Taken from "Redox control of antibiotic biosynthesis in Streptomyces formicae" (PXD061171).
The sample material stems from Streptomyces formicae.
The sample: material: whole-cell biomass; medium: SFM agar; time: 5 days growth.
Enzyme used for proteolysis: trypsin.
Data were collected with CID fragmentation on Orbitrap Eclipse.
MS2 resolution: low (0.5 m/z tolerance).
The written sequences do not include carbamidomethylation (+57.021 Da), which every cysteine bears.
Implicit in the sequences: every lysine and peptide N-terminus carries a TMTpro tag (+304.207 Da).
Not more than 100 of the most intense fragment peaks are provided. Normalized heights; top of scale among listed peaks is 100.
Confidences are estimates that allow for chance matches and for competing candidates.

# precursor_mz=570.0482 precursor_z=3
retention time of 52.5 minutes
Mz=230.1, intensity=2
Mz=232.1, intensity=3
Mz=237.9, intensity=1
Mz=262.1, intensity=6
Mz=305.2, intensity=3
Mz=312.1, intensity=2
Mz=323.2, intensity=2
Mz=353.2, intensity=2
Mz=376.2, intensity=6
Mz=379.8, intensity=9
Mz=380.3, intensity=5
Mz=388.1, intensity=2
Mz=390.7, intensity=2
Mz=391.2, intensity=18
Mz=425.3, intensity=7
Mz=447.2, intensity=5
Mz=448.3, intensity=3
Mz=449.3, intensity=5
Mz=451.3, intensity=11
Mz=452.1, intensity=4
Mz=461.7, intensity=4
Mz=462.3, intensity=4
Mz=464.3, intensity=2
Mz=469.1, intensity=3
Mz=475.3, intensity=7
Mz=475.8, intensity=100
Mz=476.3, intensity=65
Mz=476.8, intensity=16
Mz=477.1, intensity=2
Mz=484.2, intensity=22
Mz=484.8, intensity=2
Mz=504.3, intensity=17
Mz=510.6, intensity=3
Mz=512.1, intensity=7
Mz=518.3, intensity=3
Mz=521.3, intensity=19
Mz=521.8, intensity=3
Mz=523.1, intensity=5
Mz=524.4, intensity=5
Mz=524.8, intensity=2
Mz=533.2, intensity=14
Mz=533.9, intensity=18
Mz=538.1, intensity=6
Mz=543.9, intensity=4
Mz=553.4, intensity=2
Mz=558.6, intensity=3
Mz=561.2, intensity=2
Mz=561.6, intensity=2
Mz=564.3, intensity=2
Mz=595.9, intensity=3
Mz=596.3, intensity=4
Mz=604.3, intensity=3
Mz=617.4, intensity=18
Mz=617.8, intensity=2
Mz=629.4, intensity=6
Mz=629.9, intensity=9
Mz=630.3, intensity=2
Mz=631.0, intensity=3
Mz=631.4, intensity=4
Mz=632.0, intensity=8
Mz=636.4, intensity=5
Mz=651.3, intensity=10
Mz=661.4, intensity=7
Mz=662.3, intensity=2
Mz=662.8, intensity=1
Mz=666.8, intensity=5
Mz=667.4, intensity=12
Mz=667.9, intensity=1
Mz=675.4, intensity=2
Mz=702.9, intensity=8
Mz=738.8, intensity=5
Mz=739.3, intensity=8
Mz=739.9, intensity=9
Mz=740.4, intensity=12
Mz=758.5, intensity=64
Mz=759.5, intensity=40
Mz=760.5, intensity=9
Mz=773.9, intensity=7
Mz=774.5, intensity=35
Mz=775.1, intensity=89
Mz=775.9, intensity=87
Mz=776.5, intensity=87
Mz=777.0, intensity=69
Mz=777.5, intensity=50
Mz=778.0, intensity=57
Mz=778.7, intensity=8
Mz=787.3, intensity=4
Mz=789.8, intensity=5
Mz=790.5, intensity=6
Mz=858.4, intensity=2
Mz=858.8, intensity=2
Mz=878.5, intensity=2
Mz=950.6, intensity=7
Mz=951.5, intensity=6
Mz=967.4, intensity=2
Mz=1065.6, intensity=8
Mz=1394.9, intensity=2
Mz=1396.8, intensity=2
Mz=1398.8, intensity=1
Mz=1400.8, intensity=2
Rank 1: AAAKPPLK (90%)
Elemental formula: C61[13C]21H141N13[15N]6O18
Monoisotopic mass: 1707.1229 Da
Error: -0.1 ppm
Explained intensity: 23%
Bonds covered: 6 of 7
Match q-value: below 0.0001
Protein match: DNA topoisomerase 1 (topA, A0ABY3WE57)
Location: 820-827
Taxon: Streptomyces formicae
Neutral mass: 1707.123 Da
Order taken from the database: P6-L7
Labelled peaks: 451.3 (y1), 661.4 (y3), 758.5 (y4), 379.8 (y4++), 595.9 (y5++), 631.4 (y6++), 667.4 (y7++), 376.2 (b1), 447.2 (b2), 518.3 (b3), 950.6 (b4), 475.8 (b4++), 524.4 (b5++), 629.4 (b7++), 452.1 (y1 isotope), 662.3 (y3 isotope), 759.5 (y4 isotope)